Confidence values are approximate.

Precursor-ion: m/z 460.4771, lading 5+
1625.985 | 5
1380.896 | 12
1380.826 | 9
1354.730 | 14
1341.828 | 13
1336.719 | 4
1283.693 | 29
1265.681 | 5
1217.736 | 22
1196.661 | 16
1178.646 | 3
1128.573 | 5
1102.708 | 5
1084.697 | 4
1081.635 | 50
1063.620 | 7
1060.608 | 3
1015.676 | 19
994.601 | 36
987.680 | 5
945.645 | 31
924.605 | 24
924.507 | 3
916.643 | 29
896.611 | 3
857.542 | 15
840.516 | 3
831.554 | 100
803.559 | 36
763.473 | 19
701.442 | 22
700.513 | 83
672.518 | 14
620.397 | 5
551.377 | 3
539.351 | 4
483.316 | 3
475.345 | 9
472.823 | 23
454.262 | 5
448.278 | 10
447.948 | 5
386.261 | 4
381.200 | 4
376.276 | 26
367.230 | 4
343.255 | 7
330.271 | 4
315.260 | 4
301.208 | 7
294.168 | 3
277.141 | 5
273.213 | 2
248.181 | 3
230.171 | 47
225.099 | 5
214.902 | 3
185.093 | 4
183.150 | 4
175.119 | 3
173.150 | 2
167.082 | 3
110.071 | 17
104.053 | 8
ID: (tmt)-IK(tmt)MIASDSHRPEVK(tmt)
How sure: very high
Modified residues: a TMT 6/10/11-plex tag on the N-terminus, a TMT 6/10/11-plex tag on K2 and a TMT 6/10/11-plex tag on K14
Calculated mass: 2297.3498 Da
Bond coverage: 12 of 13
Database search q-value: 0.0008
From protein: Bcl-2-associated transcription factor 1 (BCLAF1, Q9NYF8)
Protein positions: 535-548
Organism: Homo sapiens
Neutral mass: 2297.349 Da
Interpreted peaks: b3 = 831.554, b2 = 700.513, y7 = 1081.635, tag ion = 230.171, a3 = 803.559, y6 = 994.601, y9 = 1283.693, y1 = 376.276, b4++ = 472.823, y4 = 701.442, b7 = 1217.736, b5 = 1015.676, H immonium = 110.071, y8 = 1196.661, y5 = 857.542, y10 = 1354.730, a2 = 672.518, y2 = 475.345, M immonium = 104.053, b1 = 343.255, y7-H2O = 1063.620, y9-H2O = 1265.681, SH internal = 225.099, a5 = 987.680, b6 = 1102.708, b6-H2O = 1084.697, a1 = 315.260, SHR internal = 381.200, y10-H2O = 1336.719, y8-H2O = 1178.646, HR internal = 294.168, y5-NH3 = 840.516

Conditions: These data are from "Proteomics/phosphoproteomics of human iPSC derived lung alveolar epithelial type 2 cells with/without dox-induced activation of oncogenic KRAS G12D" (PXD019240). The sample material stems from Homo sapiens. Experimental condition: strain: iPSC line with NKX2-1 GFP and SFTPC tdTomato reporters; material: iPSC-derived alveolar epithelial type 2 cells; genotype: doxycycline-inducible KRAS G12D in AAVS1; extract: whole proteome; tmt mix: doxycycline vs vehicle. The proteins were cleaved with trypsin. Measured on Q Exactive HF-X. Fragment peaks have been charge-reduced to 1+ wherever their charge could be determined.